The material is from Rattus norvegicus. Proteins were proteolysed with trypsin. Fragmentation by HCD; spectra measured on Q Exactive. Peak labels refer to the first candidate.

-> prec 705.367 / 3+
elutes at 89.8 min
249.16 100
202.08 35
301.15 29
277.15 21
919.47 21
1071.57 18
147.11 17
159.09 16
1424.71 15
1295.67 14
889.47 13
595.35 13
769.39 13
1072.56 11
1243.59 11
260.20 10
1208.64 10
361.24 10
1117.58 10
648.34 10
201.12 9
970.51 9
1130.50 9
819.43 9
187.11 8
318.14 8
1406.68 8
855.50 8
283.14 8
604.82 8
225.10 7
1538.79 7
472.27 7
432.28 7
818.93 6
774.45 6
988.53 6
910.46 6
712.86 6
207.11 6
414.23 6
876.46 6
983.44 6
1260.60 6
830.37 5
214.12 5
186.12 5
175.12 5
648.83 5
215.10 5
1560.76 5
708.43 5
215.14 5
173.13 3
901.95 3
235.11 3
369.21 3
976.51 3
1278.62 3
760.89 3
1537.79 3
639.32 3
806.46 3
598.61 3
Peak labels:
- 147.11: y1 +K
- 260.20: y2 +I
- 361.24: y3 +T
- 432.28: y4 +A
- 595.35: y5 +Y
- 708.43: y6 +I
- 855.50: y7 +F
- 970.51: y8 +D
- 1071.57: y9 +T
- 1208.64: y10 +H
- 604.82: y10++
- 1295.67: y11 +S
- 648.34: y11++
- 1424.71: y12 +E
- 712.86: y12++
- 1537.79: y13 +I
- 769.39: y13++
- 818.93: y14++ +V
- 919.47: y16++ +SN
- 277.15: b2 +YL
- 819.43: b7
- 1406.68: b12
- 1278.62: y11-NH3
- 639.32: y11-H2O++
- 760.89: y13-NH3++
- 910.46: y16-H2O++
- 249.16: a2
- 173.13: int. LS-CO
- 186.12: int. NV-CO
- 201.12: int. LS
- 202.08: int. SN
- 207.11: int. YA-CO
- 214.12: int. NV
- 215.14: int. TI
- 225.10: int. SH
- 235.11: int. YA
- 301.15: int. SNV
- 414.23: int. LSNV
Top candidate: YLSNVIESHTDFIYATIK
Estimated confidence: very strong
Intensity explained: 72%
Cleavages seen: 15 of 17
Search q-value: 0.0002
Observed mass: 2113.079 Da
Residues the ladder does not order: Y1-L2, S3-N4